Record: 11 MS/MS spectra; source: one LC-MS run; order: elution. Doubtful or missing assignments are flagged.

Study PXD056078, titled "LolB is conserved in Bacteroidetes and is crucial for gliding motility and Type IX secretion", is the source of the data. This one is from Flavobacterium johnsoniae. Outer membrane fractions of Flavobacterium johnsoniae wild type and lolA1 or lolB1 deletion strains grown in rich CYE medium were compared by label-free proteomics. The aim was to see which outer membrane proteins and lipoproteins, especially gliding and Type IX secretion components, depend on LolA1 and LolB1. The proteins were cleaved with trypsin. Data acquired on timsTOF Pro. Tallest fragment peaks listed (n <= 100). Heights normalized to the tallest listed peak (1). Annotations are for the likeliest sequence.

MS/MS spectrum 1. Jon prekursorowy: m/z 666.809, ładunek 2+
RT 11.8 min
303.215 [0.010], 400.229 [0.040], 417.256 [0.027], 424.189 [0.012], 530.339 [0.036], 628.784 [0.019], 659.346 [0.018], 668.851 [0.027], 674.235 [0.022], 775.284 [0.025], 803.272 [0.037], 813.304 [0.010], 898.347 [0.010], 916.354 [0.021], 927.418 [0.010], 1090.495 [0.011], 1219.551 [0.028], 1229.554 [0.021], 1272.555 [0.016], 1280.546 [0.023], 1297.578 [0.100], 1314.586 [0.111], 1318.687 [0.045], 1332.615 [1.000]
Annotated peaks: y(2) (303.215); y(3)-NH3 (400.229); y(3) (417.256); y(4) (530.339); b(5) (674.235); a(6) (775.284); b(6) (803.272); b(7)-H2O (898.347); b(7) (916.354); y(7) (927.418); y(8) (1090.495); prec (1332.615)
Sequences that fit:
#1 NKYEDEINKR with an aluminium ion in place of three protons (+23.958 Da) (unlocalised) 0.40

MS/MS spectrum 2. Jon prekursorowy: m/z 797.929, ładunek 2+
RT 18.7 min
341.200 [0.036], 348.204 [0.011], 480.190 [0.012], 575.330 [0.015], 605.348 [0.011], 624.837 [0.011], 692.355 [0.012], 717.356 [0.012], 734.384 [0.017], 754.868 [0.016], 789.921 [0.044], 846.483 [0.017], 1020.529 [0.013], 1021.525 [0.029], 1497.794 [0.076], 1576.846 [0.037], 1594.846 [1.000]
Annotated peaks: b(3) (348.204); b(5) (575.330); y(6) (692.355); b(8) (846.483); y(10) (1020.529); y(14) (1497.794); prec (1594.846)
Sequences that fit:
#1 PHLNIGTIGHVDHGK 0.90
Calculated mass: 1593.8376 Da
Explained intensity: 84%
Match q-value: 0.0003

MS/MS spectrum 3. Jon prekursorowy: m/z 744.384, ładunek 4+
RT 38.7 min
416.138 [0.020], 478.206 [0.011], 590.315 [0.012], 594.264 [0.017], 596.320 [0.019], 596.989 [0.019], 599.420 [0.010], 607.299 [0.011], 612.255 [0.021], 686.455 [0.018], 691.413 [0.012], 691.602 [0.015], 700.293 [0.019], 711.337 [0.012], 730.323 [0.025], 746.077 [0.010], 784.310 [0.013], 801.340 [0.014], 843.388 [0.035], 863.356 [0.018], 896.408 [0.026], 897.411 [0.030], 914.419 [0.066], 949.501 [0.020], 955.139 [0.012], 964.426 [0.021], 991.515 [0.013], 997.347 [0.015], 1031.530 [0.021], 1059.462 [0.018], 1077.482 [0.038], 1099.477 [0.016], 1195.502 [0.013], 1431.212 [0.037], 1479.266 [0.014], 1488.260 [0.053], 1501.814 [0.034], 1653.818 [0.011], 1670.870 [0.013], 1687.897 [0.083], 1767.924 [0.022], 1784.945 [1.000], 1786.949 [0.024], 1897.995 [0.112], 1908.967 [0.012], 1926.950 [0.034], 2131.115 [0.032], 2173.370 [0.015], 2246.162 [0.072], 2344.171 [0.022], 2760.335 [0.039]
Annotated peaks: N(deam)GNE internal (416.138); PGEGH internal (478.206); y(5) (599.420); b(6)-H2O (612.255); y(6) (686.455); b(7)-H2O (711.337); b(8) (843.388); b(9)-H2O (896.408); b(9)-NH3 (897.411); b(9) (914.419); y(17)++ (949.501); b(10)-H2O (1059.462); b(10) (1077.482); y(26)++ (1431.212); y(13) (1501.814); y(15)-NH3 (1670.870); y(15) (1687.897); y(16)-NH3 (1767.924); y(16) (1784.945); y(17) (1897.995); y(20) (2246.162); y(25) (2760.335)
Sequences that fit:
#1 LTN(deam)GNEVNAYIPGEGHNLQEHSIVLVR 0.70
#2 LTNGN(deam)EVNAYIPGEGHNLQEHSIVLVR 0.15
Positional isomers that this scan does not fully resolve.

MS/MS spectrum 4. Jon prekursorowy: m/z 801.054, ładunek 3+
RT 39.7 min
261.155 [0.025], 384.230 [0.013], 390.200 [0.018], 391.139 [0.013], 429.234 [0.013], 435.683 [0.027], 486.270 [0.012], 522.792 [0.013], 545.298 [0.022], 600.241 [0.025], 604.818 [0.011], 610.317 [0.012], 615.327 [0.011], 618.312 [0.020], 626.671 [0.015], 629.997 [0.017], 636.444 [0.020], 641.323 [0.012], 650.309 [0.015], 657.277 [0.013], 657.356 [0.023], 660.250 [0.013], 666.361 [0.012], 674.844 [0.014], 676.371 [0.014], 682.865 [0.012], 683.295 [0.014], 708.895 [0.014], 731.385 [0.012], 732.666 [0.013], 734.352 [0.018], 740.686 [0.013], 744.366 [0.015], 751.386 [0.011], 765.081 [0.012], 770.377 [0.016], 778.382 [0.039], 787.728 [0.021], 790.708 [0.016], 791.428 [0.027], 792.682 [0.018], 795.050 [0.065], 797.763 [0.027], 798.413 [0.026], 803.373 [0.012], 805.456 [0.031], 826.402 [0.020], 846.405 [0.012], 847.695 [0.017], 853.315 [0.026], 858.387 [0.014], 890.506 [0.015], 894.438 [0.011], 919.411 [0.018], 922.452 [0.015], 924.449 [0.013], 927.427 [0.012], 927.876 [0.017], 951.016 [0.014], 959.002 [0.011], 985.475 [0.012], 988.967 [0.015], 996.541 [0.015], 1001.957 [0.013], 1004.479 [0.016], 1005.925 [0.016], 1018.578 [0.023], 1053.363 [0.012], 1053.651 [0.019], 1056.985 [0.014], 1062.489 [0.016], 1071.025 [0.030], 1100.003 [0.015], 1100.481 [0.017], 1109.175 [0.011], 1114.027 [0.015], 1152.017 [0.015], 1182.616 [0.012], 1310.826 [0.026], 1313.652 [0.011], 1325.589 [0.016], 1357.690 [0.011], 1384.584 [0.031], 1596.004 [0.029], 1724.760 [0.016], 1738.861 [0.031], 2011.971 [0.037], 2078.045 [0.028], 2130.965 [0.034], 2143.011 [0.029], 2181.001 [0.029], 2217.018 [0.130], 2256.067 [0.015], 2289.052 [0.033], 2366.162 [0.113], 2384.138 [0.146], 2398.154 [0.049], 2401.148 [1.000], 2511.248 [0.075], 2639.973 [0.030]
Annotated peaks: y(2) (261.155); y(3) (390.200); b(10)++ (545.298); y(10)++ (600.241); y(5) (618.312); b(12)-H2O++ (657.356); b(12)++ (666.361); y(12)-H2O++ (683.295); b(13)-NH3++ (734.352); b(14)++ (778.382); b(7) (791.428); prec-H2O+++ (795.050); b(15)-H2O++ (826.402); y(7) (846.405); b(8) (890.506); y(16)++ (927.427); y(18)-NH3++ (1056.985); b(19)-NH3++ (1062.489); y(19)-H2O++ (1100.003); y(19)-NH3++ (1100.481); b(18) (2011.971); y(19) (2217.018); prec (2401.148)
Sequences that fit:
#1 LASYLDKVQALEEANNDLENK plus an aluminium ion in place of three protons (+23.958 Da), site not determined 0.90

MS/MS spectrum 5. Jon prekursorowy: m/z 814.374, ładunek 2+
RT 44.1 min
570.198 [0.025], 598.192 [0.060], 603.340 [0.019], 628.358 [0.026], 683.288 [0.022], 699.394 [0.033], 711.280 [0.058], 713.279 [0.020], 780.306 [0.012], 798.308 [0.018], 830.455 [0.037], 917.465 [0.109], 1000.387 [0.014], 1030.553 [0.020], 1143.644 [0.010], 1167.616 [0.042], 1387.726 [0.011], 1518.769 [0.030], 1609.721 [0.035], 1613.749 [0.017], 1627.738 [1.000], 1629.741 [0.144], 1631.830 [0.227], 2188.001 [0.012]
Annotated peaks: a(5) (570.198); b(5) (598.192); y(5) (628.358); y(6) (699.394); b(6) (711.280); b(7)-H2O (780.306); b(7) (798.308); y(8) (917.465); b(9) (1000.387); y(9) (1030.553); y(10) (1167.616); prec (1627.738)
Sequences that fit:
#1 C(pyrocam)TTDHISMAGPWLR 0.35

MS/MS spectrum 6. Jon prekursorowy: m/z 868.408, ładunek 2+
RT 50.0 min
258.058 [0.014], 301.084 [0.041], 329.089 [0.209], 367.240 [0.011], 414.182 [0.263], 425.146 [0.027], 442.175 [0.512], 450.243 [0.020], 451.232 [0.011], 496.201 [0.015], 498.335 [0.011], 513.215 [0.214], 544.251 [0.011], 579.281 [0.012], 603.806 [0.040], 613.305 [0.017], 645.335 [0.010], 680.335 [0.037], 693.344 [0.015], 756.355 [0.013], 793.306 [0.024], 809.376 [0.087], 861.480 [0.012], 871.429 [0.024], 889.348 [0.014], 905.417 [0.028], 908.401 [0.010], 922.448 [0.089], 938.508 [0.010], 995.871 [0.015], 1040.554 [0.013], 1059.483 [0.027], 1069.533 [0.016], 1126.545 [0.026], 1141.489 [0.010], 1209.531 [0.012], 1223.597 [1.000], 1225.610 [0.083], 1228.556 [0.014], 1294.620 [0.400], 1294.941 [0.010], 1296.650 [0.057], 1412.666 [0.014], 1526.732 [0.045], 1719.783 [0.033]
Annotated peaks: b(2) (258.058); b(3) (329.089); a(4) (414.182); b(4)-NH3 (425.146); b(4) (442.175); y(4) (450.243); b(5) (513.215); y(5) (579.281); y(6) (680.335); y(7) (809.376); y(8)-NH3 (905.417); y(8) (922.448); y(9) (1069.533); y(10) (1126.545); y(11) (1223.597); y(12) (1294.620)
Sequences that fit:
#1 C(cam)N(-nh3)AIAPGFIETEMTAK 0.75

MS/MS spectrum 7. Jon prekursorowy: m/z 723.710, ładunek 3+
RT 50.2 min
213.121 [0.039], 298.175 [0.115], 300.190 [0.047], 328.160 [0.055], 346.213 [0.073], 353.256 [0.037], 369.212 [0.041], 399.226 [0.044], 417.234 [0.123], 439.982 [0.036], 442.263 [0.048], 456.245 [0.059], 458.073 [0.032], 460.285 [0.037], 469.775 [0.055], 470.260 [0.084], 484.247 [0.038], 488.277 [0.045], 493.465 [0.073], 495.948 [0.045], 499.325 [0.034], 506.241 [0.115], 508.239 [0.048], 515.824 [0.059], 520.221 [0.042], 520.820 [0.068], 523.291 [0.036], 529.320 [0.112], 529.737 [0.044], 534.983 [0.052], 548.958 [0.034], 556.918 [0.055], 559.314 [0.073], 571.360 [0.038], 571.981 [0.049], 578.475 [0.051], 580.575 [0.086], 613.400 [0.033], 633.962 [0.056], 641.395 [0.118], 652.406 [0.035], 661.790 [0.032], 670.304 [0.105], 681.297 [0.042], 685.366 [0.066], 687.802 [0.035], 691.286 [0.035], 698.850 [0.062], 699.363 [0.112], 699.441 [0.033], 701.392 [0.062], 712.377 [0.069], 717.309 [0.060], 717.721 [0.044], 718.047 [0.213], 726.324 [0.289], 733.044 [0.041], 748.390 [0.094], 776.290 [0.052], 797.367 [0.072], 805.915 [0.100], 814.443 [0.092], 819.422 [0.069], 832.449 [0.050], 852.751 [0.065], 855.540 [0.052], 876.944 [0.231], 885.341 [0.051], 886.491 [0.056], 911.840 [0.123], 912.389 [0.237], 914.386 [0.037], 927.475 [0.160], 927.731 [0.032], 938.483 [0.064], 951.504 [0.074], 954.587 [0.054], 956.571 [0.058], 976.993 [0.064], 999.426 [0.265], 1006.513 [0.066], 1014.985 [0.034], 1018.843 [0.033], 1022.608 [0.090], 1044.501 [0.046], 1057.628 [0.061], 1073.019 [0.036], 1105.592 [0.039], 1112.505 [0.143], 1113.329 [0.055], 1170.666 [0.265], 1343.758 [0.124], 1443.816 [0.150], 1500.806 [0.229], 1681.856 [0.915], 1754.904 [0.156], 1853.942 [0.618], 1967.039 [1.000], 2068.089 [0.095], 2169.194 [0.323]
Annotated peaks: b(3)-H2O (298.175); VLS internal (300.190); y(3) (346.213); b(4)-H2O (399.226); b(4) (417.234); b(5)-H2O (470.260); b(5) (488.277); ITK(cam)V internal (499.325); y(4) (506.241); b(10)++ (529.320); b(6) (559.314); y(12)++ (698.850); prec-H2O+++ (717.721); prec-NH3+++ (718.047); y(6) (726.324); y(7) (797.367); y(14)++ (805.915); b(16)++ (832.449); y(16)++ (876.944); y(8) (912.389); y(17)++ (927.475); y(9) (999.426); b(10) (1057.628); y(10) (1112.505); b(14) (1443.816); b(15) (1500.806); y(15) (1681.856); y(17) (1853.942); y(18) (1967.039); y(19) (2068.089)
Sequences that fit:
#1 TTLTAAITK(cam)VLSDAGYC(cam)QAK 0.70

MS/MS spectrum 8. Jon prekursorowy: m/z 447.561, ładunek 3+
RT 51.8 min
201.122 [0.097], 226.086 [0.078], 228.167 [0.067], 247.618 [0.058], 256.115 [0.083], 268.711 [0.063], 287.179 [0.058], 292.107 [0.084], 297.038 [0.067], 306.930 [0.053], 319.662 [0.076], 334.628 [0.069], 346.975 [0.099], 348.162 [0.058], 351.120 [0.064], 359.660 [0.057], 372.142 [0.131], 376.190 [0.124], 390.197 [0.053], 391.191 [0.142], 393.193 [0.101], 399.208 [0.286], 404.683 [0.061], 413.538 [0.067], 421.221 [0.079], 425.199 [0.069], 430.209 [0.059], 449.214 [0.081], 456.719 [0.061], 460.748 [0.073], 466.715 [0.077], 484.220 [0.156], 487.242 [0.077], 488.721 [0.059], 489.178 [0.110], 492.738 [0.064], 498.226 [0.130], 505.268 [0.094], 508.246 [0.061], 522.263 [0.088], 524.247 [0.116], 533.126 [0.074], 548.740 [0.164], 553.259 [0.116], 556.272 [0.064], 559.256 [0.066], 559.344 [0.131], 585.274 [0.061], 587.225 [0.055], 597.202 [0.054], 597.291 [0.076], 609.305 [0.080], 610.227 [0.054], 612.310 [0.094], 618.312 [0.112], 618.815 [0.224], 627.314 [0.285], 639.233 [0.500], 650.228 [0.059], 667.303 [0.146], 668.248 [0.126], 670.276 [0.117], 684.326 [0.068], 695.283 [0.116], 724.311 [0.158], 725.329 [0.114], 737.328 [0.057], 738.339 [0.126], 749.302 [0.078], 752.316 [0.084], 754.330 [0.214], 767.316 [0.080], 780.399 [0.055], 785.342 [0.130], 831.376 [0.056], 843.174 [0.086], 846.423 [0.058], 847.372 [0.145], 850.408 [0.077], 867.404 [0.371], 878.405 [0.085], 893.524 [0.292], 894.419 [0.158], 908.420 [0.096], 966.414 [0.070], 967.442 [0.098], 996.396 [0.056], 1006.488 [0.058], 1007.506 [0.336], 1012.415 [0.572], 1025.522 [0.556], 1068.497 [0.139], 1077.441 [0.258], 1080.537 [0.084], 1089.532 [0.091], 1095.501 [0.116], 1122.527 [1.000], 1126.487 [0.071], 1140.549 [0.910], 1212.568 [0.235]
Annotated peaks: b(2) (201.122); y(2)-H2O (228.167); y(7)-H2O++ (390.197); y(7)++ (399.208); y(8)++ (456.719); y(4) (484.220); y(5) (597.291); y(11)-H2O++ (618.312); y(11)-NH3++ (618.815); y(11)++ (627.314); y(7)-NH3 (780.399); y(8)-H2O (894.419); y(9)-H2O (1007.506); y(9) (1025.522); b(10) (1095.501); y(10)-H2O (1122.527); y(10) (1140.549)
Sequences that fit:
#1 SLDLDSIIAEVK with a potassium ion in place of a proton (+37.956 Da) (unlocalised) 0.90

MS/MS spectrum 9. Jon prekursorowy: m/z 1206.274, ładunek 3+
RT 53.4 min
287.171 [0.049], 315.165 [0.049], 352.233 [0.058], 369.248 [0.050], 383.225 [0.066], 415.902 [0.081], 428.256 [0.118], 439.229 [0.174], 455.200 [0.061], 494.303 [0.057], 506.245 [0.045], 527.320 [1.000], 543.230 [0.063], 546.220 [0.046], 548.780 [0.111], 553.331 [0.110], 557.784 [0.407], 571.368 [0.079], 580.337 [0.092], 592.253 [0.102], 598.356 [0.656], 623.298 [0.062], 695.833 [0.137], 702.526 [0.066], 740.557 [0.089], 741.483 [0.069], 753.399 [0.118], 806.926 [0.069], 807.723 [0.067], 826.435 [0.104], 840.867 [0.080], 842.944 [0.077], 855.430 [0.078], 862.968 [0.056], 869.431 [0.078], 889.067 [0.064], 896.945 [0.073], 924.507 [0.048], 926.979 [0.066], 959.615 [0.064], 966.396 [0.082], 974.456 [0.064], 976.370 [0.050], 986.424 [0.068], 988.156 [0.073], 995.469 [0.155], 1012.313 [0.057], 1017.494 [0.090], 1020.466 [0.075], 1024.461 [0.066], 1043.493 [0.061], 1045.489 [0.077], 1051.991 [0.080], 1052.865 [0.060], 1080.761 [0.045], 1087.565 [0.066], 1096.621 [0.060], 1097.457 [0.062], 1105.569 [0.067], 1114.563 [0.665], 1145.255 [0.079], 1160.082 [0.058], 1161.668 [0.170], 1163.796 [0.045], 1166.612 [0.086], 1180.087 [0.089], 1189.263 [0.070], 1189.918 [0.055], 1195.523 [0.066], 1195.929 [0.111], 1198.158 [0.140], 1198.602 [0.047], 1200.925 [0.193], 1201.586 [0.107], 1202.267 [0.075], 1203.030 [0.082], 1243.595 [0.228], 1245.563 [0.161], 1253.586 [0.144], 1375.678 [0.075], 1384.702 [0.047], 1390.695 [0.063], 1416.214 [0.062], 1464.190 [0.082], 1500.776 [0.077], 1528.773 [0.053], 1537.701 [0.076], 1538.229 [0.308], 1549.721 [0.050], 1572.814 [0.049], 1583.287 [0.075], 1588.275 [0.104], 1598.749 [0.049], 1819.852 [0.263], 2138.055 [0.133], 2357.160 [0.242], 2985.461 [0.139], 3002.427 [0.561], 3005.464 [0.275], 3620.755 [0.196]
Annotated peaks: a(3) (287.171); b(3) (315.165); b(4) (428.256); y(3) (439.229); b(5) (527.320); y(9)-H2O++ (548.780); y(9)++ (557.784); b(6)-H2O (580.337); b(6) (598.356); y(11)++ (695.833); y(6) (753.399); y(17)++ (995.469); y(8) (1017.494); y(18)-NH3++ (1043.493); y(18)++ (1051.991); y(9) (1114.563); b(12) (1198.602); y(10) (1243.595); y(22)++ (1253.586); b(21)-H2O (2138.055); b(23)-NH3 (2357.160); y(27)-NH3 (3002.427)
Sequences that fit:
#1 NSLLVAPM(ox)PTASTSQILGNN(deam)EAFEPYTSNIYTR 0.45
#2 NSLLVAPM(ox)PTASTSQILGN(deam)NEAFEPYTSNIYTR 0.30
#3 NSLLVAPM(ox)PTASTSQILGNNEAFEPYTSNIYTR via the M+1 peak 0.10
Deamidation and a 13C precursor both add about 1 Da.

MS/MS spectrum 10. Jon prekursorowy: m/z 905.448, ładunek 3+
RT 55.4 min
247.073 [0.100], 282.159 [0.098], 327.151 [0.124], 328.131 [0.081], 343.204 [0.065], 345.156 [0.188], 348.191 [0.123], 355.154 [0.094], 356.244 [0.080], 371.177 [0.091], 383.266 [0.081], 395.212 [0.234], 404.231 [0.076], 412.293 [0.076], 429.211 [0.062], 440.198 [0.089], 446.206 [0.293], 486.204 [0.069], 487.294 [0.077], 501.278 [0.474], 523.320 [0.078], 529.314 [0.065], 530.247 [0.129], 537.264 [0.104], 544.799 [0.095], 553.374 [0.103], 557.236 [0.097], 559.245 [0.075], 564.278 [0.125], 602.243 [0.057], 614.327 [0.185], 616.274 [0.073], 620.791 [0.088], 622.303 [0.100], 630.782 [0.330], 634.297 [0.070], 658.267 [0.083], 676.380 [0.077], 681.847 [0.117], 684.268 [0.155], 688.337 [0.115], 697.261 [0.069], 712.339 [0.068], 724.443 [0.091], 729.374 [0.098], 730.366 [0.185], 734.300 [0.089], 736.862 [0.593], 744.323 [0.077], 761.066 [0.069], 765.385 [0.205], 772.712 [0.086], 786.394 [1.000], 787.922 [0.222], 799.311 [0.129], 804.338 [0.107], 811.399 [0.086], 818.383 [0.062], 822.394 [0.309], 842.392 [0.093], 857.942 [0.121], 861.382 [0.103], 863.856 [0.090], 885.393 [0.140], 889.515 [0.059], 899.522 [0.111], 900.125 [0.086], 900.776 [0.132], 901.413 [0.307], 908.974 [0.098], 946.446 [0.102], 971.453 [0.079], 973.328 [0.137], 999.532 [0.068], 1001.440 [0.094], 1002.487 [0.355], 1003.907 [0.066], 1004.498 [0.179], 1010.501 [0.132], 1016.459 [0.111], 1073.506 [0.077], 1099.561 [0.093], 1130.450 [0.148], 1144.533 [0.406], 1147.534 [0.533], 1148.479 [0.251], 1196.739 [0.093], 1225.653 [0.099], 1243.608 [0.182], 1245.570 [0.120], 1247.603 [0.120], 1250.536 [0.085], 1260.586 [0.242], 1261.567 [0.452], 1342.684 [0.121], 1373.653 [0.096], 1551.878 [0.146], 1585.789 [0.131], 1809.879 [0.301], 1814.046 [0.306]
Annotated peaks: no ion series assigned
Sequences that fit: none found

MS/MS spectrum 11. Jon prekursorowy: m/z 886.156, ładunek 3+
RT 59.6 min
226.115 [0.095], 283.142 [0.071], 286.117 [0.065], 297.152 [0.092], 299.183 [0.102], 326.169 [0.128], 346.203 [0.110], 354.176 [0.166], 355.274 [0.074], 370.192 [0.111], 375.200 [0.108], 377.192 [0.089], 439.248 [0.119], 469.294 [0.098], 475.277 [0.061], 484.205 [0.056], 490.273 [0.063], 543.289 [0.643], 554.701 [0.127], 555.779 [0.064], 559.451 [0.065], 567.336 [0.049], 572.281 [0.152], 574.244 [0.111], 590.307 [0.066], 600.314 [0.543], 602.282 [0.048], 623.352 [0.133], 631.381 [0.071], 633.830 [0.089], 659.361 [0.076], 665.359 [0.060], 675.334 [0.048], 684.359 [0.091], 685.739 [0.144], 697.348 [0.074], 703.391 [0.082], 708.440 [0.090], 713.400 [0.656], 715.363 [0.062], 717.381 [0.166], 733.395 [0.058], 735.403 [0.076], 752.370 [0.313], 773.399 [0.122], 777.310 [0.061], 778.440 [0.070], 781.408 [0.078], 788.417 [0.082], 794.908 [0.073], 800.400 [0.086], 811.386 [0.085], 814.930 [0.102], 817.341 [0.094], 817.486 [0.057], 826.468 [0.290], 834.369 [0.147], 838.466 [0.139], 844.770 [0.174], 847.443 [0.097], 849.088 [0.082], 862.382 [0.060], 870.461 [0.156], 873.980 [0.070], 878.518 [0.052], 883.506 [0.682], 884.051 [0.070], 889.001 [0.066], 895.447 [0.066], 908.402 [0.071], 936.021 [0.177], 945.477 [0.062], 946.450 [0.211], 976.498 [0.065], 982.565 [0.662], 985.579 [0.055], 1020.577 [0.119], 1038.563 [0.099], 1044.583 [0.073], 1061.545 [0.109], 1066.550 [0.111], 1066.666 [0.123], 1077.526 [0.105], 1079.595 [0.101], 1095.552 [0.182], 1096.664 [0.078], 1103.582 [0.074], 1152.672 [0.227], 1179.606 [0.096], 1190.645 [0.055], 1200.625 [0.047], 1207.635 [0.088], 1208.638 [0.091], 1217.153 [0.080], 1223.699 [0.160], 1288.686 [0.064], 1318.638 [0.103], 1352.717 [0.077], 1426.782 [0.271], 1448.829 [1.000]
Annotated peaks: PQAG internal (354.176); y(6) (543.289); y(7) (600.314); b(5)-NH3 (602.282); y(8) (713.400); b(6)-NH3 (715.363); y(9) (826.468); y(10) (883.506); y(11) (982.565); b(9)-H2O (1077.526); b(9) (1095.552); y(13) (1152.672); b(10) (1208.638); y(14) (1223.699); y(16) (1448.829)
Sequences that fit:
#1 LLYDNLN(deam)FTLPQAGIVGIIGPNGAGK 0.50
#2 LLYDN(deam)LNFTLPQAGIVGIIGPNGAGK 0.25
#3 LLYDNLNFTLPQAGIVGIIGPNGAGK via the M+1 peak 0.05